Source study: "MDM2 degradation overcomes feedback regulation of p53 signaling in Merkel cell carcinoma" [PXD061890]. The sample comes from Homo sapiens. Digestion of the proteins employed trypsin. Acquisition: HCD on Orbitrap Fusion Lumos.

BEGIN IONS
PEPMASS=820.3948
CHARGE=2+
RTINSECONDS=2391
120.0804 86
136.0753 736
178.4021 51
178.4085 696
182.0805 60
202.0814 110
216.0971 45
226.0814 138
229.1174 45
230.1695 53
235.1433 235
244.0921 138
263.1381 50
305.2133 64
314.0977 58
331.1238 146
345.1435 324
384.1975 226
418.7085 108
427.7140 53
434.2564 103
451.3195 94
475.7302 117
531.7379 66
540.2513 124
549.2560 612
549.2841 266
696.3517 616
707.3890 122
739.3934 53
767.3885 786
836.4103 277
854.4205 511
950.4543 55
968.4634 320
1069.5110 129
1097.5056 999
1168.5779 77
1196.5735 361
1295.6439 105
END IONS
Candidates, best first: {"[+304.2071]-EDFASNEVVYY": 0.99}
Modified residues: a TMTpro tag on the N-terminus; Error: +0.8 ppm; Explained intensity: 74%; Source protein: Voltage-dependent calcium channel subunit alpha-2/delta-1 (CACNA2D1, P54289); Location: 115-125; Protein's organism: Homo sapiens; Measured neutral mass: 1638.775 Da; Residues whose order the peaks leave open: none
Fragment matches: 120.0804 -> imm. F, 136.0753 -> imm. Y, 182.0805 -> y1, 202.0814 -> internal SN, 216.0971 -> internal NE-CO, 226.0814 -> internal NE-H2O, 229.1174 -> internal EV, 235.1433 -> internal VY-CO, 244.0921 -> internal NE, 263.1381 -> internal VY, 305.2133 -> cleaved tag, 331.1238 -> internal SNE, 345.1435 -> y2, 434.2564 -> b1, 549.2841 -> b2, 696.3517 -> b3, 739.3934 -> a4, 767.3885 -> b4, 836.4103 -> b5-H2O, 854.4205 -> b5, 950.4543 -> b6-H2O, 968.4634 -> b6, 1069.5110 -> a7, 1097.5056 -> b7, 1168.5779 -> a8, 1196.5735 -> b8, 1295.6439 -> b9